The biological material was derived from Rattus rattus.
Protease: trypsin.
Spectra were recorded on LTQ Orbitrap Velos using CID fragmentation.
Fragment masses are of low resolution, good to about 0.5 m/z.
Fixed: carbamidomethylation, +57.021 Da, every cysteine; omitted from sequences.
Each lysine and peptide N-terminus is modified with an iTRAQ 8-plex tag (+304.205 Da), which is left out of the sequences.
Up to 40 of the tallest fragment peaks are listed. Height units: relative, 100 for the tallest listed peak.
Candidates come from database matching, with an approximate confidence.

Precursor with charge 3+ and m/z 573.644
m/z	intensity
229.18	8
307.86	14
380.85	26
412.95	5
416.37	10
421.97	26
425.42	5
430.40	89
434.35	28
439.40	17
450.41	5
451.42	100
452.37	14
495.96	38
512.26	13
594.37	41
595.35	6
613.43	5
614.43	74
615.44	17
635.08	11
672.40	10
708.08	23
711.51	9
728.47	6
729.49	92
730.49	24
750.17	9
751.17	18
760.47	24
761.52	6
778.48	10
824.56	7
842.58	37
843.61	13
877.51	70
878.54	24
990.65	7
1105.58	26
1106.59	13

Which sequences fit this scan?
- ECPSVLDYK 99%

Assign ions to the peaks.
451.42  y1
729.49  y3
430.40  b5-H2O^2
614.43  y2
877.51  b5
594.37  b2
495.96  b6^2
842.58  y4
434.35  b1
1105.58  b7
380.85  b4-H2O^2
421.97  y4^2
730.49  y3 isotope
878.54  b5 isotope
760.47  b4-H2O
439.40  b5^2
615.44  y2 isotope
307.86  y2^2
452.37  y1 isotope
843.61  y4 isotope
1106.59  b7 isotope
635.08  b8^2
778.48  b4
711.51  y3-H2O
990.65  b6
824.56  y4-H2O
595.35  b2 isotope
761.52  b4-H2O isotope
412.95  y4-H2O^2